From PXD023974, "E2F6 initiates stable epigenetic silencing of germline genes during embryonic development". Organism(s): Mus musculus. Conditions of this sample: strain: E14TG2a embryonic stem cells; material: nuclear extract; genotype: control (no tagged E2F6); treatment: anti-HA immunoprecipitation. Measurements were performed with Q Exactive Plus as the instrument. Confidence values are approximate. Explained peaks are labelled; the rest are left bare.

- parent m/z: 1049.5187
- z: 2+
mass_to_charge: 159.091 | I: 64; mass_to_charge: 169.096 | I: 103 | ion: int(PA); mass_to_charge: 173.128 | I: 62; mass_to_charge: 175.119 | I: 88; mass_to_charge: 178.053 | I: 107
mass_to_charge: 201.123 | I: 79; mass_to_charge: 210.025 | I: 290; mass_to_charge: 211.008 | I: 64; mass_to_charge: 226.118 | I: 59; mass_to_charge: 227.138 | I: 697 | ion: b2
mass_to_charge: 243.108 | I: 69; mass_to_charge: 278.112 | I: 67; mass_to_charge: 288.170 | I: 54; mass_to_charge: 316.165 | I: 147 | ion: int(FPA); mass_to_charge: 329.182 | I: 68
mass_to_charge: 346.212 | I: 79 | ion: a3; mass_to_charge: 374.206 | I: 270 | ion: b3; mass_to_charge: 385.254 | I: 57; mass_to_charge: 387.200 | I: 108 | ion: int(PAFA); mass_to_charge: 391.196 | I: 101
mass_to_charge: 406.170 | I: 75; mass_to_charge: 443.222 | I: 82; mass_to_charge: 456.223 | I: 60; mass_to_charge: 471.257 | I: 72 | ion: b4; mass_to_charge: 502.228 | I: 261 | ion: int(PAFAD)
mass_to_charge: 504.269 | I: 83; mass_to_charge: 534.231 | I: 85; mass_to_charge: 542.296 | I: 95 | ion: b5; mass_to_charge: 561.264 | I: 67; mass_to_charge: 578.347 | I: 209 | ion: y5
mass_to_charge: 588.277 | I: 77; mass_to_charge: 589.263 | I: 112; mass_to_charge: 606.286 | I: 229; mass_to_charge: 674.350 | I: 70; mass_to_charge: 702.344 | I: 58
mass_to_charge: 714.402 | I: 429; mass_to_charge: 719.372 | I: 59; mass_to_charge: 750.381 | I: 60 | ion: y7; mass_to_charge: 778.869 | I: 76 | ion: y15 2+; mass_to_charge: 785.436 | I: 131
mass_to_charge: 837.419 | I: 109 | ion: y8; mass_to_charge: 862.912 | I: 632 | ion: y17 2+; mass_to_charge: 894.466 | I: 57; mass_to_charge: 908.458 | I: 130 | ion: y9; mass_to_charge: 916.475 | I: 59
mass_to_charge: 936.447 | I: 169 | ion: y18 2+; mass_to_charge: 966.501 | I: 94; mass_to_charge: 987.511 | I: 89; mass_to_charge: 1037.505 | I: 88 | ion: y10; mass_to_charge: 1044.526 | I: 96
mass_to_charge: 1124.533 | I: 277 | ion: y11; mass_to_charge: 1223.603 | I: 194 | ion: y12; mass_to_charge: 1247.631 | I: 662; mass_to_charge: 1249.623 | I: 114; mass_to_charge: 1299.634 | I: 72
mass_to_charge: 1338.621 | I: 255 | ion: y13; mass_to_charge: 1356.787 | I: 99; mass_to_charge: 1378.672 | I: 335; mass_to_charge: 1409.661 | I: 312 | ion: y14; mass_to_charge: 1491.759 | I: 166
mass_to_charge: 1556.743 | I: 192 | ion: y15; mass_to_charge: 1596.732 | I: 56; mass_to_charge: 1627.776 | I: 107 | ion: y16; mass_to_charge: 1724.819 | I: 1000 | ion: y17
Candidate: [+42.0106]-ALFPAFADVSEASGDGAFRK
Est. probability: 99%
Chemical formula: C95H140N24O30
Theoretical neutral mass: 2097.0167 Da
Error: +2.9 ppm
Explained intensity: 54%
Cleavages seen: 13 of 19
Organism: Mus musculus
Measured neutral mass: 2097.023 Da